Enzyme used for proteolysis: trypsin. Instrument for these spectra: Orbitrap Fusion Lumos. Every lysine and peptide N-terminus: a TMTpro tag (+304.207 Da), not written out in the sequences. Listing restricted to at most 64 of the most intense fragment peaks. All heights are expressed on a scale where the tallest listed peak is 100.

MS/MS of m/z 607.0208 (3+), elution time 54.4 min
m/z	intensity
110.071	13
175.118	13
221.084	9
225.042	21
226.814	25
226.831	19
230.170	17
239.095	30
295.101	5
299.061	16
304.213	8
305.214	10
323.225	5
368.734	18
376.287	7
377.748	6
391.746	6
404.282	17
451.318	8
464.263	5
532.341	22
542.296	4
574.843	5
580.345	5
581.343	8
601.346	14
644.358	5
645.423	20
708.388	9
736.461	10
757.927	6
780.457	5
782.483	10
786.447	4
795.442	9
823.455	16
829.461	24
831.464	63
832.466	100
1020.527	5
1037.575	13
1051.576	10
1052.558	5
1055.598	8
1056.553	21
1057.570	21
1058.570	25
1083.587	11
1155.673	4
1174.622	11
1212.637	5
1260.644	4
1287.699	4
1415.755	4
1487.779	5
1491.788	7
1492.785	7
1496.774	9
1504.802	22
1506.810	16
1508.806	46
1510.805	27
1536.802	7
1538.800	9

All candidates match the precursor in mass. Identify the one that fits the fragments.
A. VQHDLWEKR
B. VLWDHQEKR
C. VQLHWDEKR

VQLHWDEKR, labeled C.

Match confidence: 0.99
What each peak is:
y1	175.118
y2 2+	304.213
y3	736.461
y3 2+	368.734
y5	1037.575
y6	1174.622
y7	1287.699
y7 2+	644.358
y8	1415.755
y8 2+	708.388
b1	404.282
b2	532.341
b3	645.423
b4	782.483
b4 2+	391.746
b6	1083.587
b6 2+	542.296
b7	1212.637
a1	376.287
a6	1055.598
prec-NH3 3+	601.346
immonium H	110.071
intact tag	305.214